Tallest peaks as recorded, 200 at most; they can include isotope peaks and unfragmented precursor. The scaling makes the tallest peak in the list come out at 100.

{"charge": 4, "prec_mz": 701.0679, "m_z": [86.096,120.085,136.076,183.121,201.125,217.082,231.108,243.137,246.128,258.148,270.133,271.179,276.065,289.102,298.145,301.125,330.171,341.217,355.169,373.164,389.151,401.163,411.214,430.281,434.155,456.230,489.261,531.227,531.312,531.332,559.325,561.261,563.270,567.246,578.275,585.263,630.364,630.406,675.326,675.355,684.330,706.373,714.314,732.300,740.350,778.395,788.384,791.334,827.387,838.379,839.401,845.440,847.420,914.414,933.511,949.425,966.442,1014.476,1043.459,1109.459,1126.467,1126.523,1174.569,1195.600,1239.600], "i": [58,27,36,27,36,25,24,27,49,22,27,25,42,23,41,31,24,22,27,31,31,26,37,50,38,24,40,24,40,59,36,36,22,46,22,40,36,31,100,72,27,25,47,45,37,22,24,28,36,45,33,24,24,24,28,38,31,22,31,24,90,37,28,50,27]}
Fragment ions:
y4: 489.261
y6: 675.326
y7: 838.379
y8: 966.442
y9: 1126.467
b4: 373.164
b7: 732.300
y2-18: 258.148
y8-17: 949.425
y9-17: 1109.459
b8-18: 827.387
b9-18: 914.414
b10-18: 1043.459
Imm-L/I: 86.096
Imm-Y: 136.076
Interpretation: EAATTEELSELLDC[+57.0215]LC[+57.0215]QYGENVEK
Match probability: 90%
Other contenders: n/a
Modified residues: carbamidomethylation on C14 and carbamidomethylation on C16 | Chemical formula: C116H185N29O47S2 | Monoisotopic mass: 2800.2419 Da | Cleavages seen: 7 of 23 | Source protein: Nesprin-2 (SYNE2, Q8WXH0) | Protein's organism: Homo sapiens | Observed mass: 2800.242 Da

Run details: Sample: Homo sapiens. Sample details: material: induced pluripotent stem cells; strain: 32R1-P32. Proteolysis was carried out with trypsin. Spectra were acquired on TripleTOF 5600.